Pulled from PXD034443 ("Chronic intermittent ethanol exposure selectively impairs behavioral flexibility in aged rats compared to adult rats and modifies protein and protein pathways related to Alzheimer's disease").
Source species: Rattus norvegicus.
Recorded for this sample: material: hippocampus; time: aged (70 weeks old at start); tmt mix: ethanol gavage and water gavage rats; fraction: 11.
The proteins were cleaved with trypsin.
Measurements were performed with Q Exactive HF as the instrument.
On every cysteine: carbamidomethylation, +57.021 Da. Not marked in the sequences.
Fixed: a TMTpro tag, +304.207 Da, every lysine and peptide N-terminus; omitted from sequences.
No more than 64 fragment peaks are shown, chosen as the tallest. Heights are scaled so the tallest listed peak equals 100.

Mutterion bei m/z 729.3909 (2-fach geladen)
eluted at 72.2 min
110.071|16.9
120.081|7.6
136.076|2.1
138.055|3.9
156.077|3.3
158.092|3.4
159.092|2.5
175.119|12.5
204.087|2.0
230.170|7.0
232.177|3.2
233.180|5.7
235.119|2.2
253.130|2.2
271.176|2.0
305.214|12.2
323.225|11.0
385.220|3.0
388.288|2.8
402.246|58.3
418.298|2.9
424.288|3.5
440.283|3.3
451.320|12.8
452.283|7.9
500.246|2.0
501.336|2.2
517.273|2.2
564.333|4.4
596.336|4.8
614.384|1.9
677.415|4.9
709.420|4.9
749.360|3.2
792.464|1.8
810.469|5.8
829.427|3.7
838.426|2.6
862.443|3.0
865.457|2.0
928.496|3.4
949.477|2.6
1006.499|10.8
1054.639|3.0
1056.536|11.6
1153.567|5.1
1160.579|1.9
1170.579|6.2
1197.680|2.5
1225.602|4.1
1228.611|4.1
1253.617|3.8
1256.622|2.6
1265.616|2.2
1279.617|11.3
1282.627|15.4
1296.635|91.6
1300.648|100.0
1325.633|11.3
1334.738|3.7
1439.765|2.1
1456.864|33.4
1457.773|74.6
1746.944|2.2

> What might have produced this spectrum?
FGSLTMDGGLR
How sure: confident
Next best: none in contention

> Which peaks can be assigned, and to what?
175.119 [y1]; 402.246 [y4]; 517.273 [y5]; 749.360 [y7]; 862.443 [y8]; 949.477 [y9]; 1006.499 [y10]; 452.283 [b1]; 596.336 [b3]; 709.420 [b4]; 810.469 [b5]; 1056.536 [b7]; 1170.579 [b9]; 158.092 [y1-17]; 271.176 [y2-17]; 385.220 [y4-17]; 500.246 [y5-17]; 792.464 [b5-18]; 424.288 [a1]; 1457.773 [precursor]; 120.081 [F immonium]; 305.214 [tag ion]

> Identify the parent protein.
Serine/threonine-protein kinase TBK1 (Tbk1, D4A7D3), residues 714 to 724.

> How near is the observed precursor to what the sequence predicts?
Referenced to the computed m/z of 729.3907, the error is +0.2 ppm.